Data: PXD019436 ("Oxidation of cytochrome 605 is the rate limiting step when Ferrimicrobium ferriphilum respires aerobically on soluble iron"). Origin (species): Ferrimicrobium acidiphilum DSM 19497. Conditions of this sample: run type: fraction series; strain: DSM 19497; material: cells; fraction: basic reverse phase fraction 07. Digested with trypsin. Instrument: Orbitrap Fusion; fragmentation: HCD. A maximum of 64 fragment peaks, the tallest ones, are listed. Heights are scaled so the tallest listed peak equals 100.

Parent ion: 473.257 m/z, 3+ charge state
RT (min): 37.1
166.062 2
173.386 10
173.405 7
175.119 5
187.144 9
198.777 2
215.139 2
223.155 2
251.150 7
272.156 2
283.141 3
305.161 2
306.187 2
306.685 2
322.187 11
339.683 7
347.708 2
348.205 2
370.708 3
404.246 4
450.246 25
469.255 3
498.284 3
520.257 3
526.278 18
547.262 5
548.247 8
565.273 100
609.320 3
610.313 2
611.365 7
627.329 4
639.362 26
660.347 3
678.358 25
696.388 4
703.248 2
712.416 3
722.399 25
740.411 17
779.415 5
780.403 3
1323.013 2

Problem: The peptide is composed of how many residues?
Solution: The peptide has 13 residues.

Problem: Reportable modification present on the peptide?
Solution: Reportable modification: yes; deamidation on N9.

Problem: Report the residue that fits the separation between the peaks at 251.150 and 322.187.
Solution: A difference of 71.037 is observed; it matches alanine (A), residue mass 71.037.

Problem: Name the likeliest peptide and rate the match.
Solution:
* LHAFGITLN[+0.9840]GAFR (0.99)

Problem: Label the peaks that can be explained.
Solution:
565.27 → y5
639.36 → b6
450.25 → y4
722.40 → b7-H2O
678.36 → y6
526.28 → b5
740.41 → b7
322.19 → b3
187.14 → internal-IT-CO
548.25 → y5-NH3
611.37 → a6
339.68 → y6(2+)
251.15 → b2
175.12 → y1
712.42 → a7
498.28 → a5
370.71 → b7(2+)
469.26 → b4
283.14 → y5(2+)
305.16 → y2-NH3
215.14 → internal-IT
223.16 → a2

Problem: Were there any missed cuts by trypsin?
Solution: None were missed.